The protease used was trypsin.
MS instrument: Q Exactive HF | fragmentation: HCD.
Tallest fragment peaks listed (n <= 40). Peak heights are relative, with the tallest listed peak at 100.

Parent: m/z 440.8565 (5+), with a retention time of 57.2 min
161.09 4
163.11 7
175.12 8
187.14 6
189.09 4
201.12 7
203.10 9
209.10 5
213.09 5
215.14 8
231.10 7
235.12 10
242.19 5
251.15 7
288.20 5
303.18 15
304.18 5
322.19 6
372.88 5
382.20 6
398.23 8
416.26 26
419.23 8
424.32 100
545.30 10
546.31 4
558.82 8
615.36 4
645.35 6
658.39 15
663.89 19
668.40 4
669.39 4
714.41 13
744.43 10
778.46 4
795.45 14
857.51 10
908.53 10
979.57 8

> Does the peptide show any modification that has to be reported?
The answer is no.

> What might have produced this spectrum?
STETLLKTPLHALHIELGAR
Est. probability: 99%

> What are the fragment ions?
175.12 is y1, 303.18 is y3, 416.26 is y4, 545.30 is y5, 658.39 is y6, 795.45 is y7, 398.23 is y7++, 908.53 is y8, 979.57 is y9, 558.82 is y10++, 372.88 is y10+++, 615.36 is y11++, 663.89 is y12++, 714.41 is y13++, 778.46 is y14++, 189.09 is b2, 161.09 is a2, 187.14 is internal-TL-CO, 203.10 is internal-TE-CO, 209.10 is internal-HA, 213.09 is internal-TE-H2O, 215.14 is internal-TL, 231.10 is internal-TE, 242.19 is internal-LK, 251.15 is internal-LH, 322.19 is internal-LHA